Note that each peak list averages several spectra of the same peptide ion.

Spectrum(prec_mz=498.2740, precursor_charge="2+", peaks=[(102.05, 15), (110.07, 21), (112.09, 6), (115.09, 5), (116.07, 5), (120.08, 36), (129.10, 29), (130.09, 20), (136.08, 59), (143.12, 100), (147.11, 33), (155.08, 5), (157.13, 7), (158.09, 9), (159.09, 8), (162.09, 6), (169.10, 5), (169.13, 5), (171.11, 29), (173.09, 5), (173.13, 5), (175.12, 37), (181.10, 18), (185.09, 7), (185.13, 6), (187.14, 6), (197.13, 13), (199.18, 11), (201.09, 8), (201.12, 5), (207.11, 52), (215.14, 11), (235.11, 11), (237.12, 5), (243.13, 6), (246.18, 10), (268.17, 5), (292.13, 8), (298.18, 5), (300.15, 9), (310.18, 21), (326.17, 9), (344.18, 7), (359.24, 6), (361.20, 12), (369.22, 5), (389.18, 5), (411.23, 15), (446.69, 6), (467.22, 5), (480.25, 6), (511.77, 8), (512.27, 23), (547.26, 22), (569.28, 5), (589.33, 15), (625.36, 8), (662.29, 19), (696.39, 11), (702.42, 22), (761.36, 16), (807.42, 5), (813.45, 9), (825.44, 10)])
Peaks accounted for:
| m/z | ion |
|---|---|
| 147.11 | y1+ |
| 310.18 | y2+ |
| 411.23 | y3+ |
| 512.27 | y4+ |
| 625.36 | y5+ |
| 696.39 | y6+ |
| 825.44 | y7+ |
| 171.11 | b2+ |
| 300.15 | b3+ |
| 129.10 | y1-H2O+ |
| 130.09 | y1-NH3+ |
| 807.42 | y7-H2O+ |
| 143.12 | a2+ |
| 102.05 | imm. E |
| 136.08 | imm. Y |
Ranked matches:
#1 GLEALTTYK (99%)
Matched intensity: 42%
Backbone bonds with an ion: 7 of 8
Taxon: Escherichia coli
Residues the ladder does not order: G1-L2

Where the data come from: Material from Escherichia coli was analysed. Fragmentation method: HCD.